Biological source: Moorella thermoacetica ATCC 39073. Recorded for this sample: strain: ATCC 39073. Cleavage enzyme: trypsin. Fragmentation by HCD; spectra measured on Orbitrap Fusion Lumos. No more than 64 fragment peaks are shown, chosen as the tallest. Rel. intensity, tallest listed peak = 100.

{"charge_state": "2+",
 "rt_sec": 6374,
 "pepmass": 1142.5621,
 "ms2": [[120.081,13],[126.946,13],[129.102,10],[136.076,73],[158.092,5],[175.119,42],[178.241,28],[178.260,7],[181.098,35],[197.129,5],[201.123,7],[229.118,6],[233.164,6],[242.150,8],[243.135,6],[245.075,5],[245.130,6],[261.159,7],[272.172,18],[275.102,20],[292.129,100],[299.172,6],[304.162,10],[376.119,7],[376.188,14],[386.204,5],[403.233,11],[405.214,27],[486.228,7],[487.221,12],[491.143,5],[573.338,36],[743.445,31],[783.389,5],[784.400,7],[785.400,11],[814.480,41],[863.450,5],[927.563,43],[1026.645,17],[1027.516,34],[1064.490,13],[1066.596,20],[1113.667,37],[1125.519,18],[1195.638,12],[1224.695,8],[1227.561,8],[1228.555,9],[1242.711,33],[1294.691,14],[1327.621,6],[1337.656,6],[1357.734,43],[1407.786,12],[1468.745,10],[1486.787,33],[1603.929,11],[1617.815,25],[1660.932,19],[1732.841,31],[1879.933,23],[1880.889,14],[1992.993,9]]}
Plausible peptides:
#1 YQLFDMEDESVLAK[+42.0106]GLVER | 90%
Theoretical neutral mass: 2283.1093 Da; Precursor error: +0.2 ppm; Intensity explained: 67%; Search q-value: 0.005; Order taken from the database: Y1-Q2, G15-L16
Annotated peaks: 120.081: immonium F, 136.076: immonium Y, 158.092: y1-17, 175.119: y1, 201.123: int(VE-28), 229.118: int(VE), 233.164: int(LF-28), 242.150: int(QL), 245.075: int(ED), 261.159: int(LF), 275.102: b2-17, 292.129: b2, 299.172: int(AK[+42.0106]G), 304.162: y2, 376.119: int(DME), 376.188: int(LFD), 386.204: y3-17, 403.233: y3, 405.214: b3, 491.143: int(DMED), 573.338: y5, 743.445: y6, 814.480: y7, 927.563: y8, 1026.645: y9, 1113.667: y10, 1224.695: y11-18, 1242.711: y11, 1357.734: y12, 1486.787: y13, 1617.815: y14, 1732.841: y15, 1879.933: y16, 1992.993: y17